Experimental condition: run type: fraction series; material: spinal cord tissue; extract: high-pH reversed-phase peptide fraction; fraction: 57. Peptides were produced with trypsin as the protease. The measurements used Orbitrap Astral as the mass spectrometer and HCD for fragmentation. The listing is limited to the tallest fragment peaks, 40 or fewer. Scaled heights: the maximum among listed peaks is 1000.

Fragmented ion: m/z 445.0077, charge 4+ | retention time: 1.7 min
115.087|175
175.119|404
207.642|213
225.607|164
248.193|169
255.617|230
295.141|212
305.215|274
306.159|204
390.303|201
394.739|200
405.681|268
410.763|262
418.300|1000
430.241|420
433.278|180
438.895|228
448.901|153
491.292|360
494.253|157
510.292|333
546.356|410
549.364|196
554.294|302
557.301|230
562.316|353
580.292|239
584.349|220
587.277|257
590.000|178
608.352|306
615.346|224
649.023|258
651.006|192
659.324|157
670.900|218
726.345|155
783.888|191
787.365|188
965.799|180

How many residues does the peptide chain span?
A total of 10 residues.

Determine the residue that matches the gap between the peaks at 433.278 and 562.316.
Between the peaks lies a gap of 129.038, matching glutamate (E), for which the residue mass is 129.043.

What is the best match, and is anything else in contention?
[+304.2071]-QEPVK[+304.2071]PEEGR (confidence 98%)

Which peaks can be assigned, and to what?
ion	m/z
y1	175.119
y5	587.277
y6^2	510.292
y8^2	608.352
b1	433.278
b2	562.316
cleaved tag	305.215

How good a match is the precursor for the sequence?
Referenced to the computed m/z of 445.0079, the error is -0.6 ppm.

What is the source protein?
Transforming protein RhoA (RHOA, P61586), residues 136 to 145.